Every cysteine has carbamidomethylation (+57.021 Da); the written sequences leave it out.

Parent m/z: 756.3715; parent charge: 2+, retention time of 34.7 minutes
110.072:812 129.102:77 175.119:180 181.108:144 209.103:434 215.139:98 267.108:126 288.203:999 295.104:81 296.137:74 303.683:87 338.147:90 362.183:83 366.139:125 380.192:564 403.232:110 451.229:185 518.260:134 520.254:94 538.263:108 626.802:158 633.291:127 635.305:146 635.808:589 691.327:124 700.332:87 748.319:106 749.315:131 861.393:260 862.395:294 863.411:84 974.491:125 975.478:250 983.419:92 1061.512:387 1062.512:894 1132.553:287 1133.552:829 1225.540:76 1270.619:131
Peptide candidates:
  LEHASLLDDDDLR 0.99
Mods: none
Monoisotopic mass: 1510.7264 Da
Bond coverage: 11 of 12
Order not shown by the fragments: L1-E2
Annotated peaks:
immonium H	110.072
y1	175.119
HA-CO internal	181.108
HA internal	209.103
a2	215.139
EH internal	267.108
y2	288.203
HAS internal	296.137
EHA internal	338.147
b3-H2O	362.183
y6-NH3(2+)	366.139
b3	380.192
y3	403.232
b4	451.229
y4	518.260
b5-H2O	520.254
b5	538.263
y11-NH3(2+)	626.802
y5	633.291
y11(2+)	635.305
y12-NH3(2+)	691.327
y6	748.319
y7	861.393
y8	974.491
y9	1061.512
y10	1132.553

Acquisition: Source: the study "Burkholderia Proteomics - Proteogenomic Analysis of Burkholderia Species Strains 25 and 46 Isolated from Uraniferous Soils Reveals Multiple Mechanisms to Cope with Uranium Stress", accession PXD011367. The sample was sourced from Burkholderia sp. H5.7(2011). Experimental condition: strain: SRS-46; genome: SAMN08567954; material: cells; treatment: uranyl nitrate; dose: 1000 µM uranium; time: 1 day; medium: 4 M medium with 0.04% yeast extract. The digestion used trypsin. The spectra were recorded on Q Exactive.